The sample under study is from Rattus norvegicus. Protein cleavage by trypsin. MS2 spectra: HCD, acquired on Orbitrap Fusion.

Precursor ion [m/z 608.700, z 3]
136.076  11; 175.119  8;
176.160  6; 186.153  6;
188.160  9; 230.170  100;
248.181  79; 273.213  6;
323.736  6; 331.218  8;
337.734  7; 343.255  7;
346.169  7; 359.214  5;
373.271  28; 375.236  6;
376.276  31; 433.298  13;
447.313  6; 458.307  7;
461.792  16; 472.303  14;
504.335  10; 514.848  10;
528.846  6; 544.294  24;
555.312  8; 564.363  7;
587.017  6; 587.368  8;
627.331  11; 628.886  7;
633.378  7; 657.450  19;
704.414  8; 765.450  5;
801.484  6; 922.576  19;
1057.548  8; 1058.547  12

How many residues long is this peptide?
A total of 11 residues.

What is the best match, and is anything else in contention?
[+229.1629]-K[+229.1629]SVM[+15.9949]SLAEAGK[+229.1629] - 99%

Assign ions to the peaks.
230.170 -> cleaved tag, 376.276 -> y1, 433.298 -> y2, 504.335 -> y3, 587.368 -> p-CH4SO+++, 704.414 -> y5, 337.734 -> b2++, 633.378 -> y4

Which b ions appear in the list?
b2.